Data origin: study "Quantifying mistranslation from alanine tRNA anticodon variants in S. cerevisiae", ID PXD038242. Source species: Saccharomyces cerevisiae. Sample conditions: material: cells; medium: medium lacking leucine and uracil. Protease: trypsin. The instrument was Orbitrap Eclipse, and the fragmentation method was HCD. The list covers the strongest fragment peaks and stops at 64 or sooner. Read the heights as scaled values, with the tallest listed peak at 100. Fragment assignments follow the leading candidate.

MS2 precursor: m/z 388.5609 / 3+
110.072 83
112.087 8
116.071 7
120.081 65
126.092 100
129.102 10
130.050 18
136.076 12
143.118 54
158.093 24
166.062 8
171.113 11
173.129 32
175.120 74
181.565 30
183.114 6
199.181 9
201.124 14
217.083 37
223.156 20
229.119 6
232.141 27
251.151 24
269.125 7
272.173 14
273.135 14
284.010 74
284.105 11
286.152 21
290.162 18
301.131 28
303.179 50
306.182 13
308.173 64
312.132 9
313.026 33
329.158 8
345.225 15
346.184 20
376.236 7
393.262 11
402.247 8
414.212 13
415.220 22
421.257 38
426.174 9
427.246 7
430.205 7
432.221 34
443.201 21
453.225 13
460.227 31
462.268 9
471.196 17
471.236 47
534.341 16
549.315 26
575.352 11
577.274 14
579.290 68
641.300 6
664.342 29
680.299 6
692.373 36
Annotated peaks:
| m/z | ion |
|---|---|
| 175.12 | y1 |
| 232.14 | y2 |
| 346.18 | y3 |
| 460.23 | y4 |
| 171.11 | b2 |
| 308.17 | b3 |
| 421.26 | b4 |
| 534.34 | b5 |
| 158.09 | y1-NH3 |
| 329.16 | y3-NH3 |
| 443.20 | y4-NH3 |
| 290.16 | b3-H2O |
| 143.12 | a2 |
| 393.26 | a4 |
| 110.07 | imm. H |
| 112.09 | imm. R-NH3 |
| 126.09 | imm. K(ac)-NH3 |
Ranking: {"GLHLLK(ac)NNGR": 0.99}
Modifications: acetylation on K6; Precursor error: +3.2 ppm; Explained intensity: 38%; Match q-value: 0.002